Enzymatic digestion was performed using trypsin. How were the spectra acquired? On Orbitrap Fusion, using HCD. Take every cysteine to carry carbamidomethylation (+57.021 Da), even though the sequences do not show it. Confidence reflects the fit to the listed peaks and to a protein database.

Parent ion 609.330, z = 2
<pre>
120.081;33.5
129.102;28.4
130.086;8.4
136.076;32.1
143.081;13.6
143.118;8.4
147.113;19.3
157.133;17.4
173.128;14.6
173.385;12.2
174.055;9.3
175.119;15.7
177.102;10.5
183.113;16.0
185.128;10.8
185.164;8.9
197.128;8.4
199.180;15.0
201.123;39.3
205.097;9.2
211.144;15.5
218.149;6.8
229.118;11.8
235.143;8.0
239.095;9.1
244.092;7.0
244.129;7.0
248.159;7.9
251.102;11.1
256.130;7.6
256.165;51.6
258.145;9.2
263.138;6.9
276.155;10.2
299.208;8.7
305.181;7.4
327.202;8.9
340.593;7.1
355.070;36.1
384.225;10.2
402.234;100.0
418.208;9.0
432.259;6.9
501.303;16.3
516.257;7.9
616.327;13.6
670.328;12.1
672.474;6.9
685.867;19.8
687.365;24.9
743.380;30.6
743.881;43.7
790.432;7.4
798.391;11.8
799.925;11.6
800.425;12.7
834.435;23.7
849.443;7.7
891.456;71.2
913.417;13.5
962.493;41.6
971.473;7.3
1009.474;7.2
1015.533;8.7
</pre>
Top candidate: AALAGFADVPGTK [99%]
Elemental formula: C55H88N14O17 | Share of listed intensity explained: 50% | Backbone bonds with an ion: 11 of 12 | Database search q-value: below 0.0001 | Order taken from the database: none
Labelled peaks:
120.08: imm F
129.10: y1-H2O
130.09: y1-NH3
143.08: b2
147.11: y1
157.13: internal-AL-CO
177.10: internal-GF-CO
185.13: internal-AL
197.13: internal-VP
205.10: internal-GF
248.16: y2
256.13: internal-PGT
256.17: b3
299.21: a4
305.18: y3
327.20: b4
384.23: b5
402.23: y4
501.30: y5
616.33: y6
687.37: y7
834.44: y8
891.46: y9
962.49: y10